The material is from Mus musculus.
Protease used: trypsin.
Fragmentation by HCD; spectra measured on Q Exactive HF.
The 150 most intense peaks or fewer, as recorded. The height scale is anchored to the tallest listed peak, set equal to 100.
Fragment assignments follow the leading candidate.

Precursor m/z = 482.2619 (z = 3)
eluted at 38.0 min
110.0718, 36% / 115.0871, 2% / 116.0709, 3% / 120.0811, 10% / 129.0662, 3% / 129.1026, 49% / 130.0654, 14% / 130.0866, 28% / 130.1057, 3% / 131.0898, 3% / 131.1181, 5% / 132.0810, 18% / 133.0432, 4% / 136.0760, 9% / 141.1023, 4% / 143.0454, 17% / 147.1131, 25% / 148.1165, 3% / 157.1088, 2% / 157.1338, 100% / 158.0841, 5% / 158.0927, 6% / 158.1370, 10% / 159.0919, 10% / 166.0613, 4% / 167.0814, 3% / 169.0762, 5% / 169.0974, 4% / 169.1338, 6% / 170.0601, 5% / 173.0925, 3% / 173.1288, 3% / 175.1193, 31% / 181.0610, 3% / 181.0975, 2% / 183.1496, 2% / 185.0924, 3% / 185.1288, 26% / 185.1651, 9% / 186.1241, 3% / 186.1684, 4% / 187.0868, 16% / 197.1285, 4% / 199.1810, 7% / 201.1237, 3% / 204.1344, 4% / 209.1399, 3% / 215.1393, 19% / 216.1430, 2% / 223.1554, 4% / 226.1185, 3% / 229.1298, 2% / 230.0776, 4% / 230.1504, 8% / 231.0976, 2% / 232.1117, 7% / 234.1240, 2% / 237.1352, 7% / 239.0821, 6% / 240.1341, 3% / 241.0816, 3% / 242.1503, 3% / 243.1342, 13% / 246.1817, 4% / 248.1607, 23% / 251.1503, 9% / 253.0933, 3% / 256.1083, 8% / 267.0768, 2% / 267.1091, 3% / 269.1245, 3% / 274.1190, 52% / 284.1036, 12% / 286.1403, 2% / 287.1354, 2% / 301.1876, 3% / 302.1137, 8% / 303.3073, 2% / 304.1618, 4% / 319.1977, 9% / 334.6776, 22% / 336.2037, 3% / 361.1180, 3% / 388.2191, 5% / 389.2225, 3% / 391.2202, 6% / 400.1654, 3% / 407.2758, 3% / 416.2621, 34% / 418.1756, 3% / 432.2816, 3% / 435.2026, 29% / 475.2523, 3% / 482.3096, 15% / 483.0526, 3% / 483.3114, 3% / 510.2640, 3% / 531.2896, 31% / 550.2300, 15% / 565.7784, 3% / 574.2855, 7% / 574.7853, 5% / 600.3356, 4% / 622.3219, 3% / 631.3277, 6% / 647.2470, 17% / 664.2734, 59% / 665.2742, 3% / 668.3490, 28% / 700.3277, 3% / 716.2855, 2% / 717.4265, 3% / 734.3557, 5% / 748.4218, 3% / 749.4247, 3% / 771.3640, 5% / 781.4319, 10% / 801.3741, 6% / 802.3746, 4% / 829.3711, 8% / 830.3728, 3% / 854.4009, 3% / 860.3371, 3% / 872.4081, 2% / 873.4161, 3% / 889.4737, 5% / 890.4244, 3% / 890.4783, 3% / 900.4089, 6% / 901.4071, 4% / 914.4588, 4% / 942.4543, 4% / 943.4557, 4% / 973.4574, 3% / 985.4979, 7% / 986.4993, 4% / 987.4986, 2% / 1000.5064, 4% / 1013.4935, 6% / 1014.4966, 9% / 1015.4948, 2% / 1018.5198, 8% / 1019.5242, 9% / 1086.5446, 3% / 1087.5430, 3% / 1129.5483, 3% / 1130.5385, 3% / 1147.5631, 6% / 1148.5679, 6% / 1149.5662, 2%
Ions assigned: {"116.0709": "y2-NH3++", "129.1026": "y1-H2O", "130.0866": "y1-NH3", "130.1057": "y1-H2O isotope", "131.0898": "y1-NH3 isotope", "147.1131": "y1", "148.1165": "y1 isotope", "157.1338": "a2", "158.1370": "a2 isotope", "185.1288": "b2", "230.1504": "y2-H2O", "248.1607": "y2", "301.1876": "y3-H2O", "319.1977": "y3", "432.2816": "y4", "574.2855": "y10++", "574.7853": "y10++ isotope", "717.4265": "y6", "889.4737": "y8", "890.4783": "y8 isotope", "985.4979": "a9", "986.4993": "a9 isotope", "987.4986": "a9 2nd isotope", "1000.5064": "y9-H2O", "1013.4935": "b9", "1018.5198": "y9", "1019.5242": "y9 isotope", "1129.5483": "y10-H2O", "1130.5385": "y10-NH3", "1147.5631": "y10", "1148.5679": "y10 isotope", "1149.5662": "y10 2nd isotope"}
Likeliest peptide: AIIEEGDREIATK (confidence 99%)
PTMs: none; Chemical formula: C61H105N17O23; Bond coverage: 9 of 12; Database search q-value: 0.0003; From protein: DnaJ heat shock protein family (Hsp40) member C13 (Dnajc13, D4AFX7); Protein positions: 587-599; Organism: Mus musculus; Neutral mass: 1443.764 Da; Order taken from the database: A1-I2, G6-D7, R8-E9